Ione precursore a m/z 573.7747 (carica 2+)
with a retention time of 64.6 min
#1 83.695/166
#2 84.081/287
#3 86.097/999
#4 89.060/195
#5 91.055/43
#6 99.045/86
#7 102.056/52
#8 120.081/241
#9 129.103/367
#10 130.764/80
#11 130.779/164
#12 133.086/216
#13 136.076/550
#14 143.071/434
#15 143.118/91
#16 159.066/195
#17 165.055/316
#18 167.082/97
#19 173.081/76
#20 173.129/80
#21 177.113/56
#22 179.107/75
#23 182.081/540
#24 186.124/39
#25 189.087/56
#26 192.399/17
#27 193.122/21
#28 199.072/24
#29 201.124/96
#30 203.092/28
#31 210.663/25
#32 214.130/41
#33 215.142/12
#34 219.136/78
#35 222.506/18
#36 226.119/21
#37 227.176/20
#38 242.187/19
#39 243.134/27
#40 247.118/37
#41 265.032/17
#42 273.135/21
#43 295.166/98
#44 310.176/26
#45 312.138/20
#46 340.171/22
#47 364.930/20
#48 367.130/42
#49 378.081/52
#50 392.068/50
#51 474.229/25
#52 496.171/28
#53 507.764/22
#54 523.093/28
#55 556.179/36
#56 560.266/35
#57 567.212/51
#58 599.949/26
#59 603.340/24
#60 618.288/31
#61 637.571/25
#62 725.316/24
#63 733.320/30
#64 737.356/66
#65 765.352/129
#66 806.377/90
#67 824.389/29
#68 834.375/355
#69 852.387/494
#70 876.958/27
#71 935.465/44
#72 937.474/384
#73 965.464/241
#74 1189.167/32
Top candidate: TSERGSFSLY (confident, 99%)
Chemical formula: C50H75N13O18 | Mass error: -0.4 ppm | Share of listed intensity explained: 52% | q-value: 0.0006 | Protein match: Transcription factor 12 (TCF12, Q99081) | Measured neutral mass: 1145.535 Da | Stretches of unproven order: T1-S2, E3-R4, G5-S6
Fragment assignments:
imm L/I	86.097
imm Y	136.076
y1	182.081
b8	852.387
a9	937.474
b8-H2O	834.375
b9	965.464
imm F	120.081
b7	765.352
y2	295.166
internal-SL	201.124
internal-SL-CO	173.129
a7	737.356
b2	189.087
imm E	102.056
internal-RG	214.130
b6	618.288
a8	824.389
b4	474.229

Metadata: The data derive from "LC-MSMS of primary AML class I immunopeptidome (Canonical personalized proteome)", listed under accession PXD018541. organism=Homo sapiens. The sample: material: leukemic blasts; clinical group: acute myeloid leukemia; extract: MHC class I peptides. There was no protease digestion in this experiment. MS used: Q Exactive HF.